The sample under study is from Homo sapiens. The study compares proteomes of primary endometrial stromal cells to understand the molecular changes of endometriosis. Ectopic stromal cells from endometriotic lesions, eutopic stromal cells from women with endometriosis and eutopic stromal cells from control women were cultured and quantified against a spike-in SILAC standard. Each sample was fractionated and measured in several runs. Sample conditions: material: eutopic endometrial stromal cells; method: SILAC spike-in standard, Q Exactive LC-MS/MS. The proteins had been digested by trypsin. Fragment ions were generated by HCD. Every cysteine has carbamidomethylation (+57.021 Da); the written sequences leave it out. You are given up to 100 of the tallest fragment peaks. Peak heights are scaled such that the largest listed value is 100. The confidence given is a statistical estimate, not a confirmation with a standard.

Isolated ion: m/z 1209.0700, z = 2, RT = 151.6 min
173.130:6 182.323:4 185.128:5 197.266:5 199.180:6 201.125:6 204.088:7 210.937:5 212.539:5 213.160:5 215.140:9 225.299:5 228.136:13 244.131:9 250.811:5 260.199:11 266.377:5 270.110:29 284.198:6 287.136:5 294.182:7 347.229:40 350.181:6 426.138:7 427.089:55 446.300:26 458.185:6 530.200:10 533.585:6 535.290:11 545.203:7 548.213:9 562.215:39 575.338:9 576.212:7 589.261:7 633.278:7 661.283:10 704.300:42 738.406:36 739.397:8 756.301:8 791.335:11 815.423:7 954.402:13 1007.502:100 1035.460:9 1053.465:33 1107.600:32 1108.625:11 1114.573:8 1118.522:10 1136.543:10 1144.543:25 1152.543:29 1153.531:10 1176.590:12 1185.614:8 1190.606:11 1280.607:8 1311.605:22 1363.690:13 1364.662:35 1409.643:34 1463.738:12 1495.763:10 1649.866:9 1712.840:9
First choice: KDGSCGVSYVVQEPGDYEVSIK isolated at M+1, 0.90
Molecular formula: C104H162N26O38S
Protein's organism: Homo sapiens
Fragment ions:
- 173.130: int. SI-CO
- 201.125: int. SI
- 228.136: int. VQ
- 244.131: b(2)
- 260.199: y(2)
- 270.110: int. PGD
- 347.229: y(3)
- 446.300: y(4)
- 530.200: b(5)-H2O
- 548.213: b(5)
- 562.215: int. PGDYE
- 575.338: y(5)
- 661.283: int. PGDYEV
- 704.300: b(7)
- 738.406: y(6)
- 791.335: b(8)
- 954.402: b(9)
- 1007.502: y(9)
- 1035.460: b(19)²⁺
- 1053.465: b(10)
- 1118.522: y(10)-H2O
- 1136.543: y(10)
- 1144.543: y(21)²⁺
- 1152.543: b(11)
- 1280.607: b(12)
- 1363.690: y(12)
- 1409.643: b(13)
- 1712.840: y(15)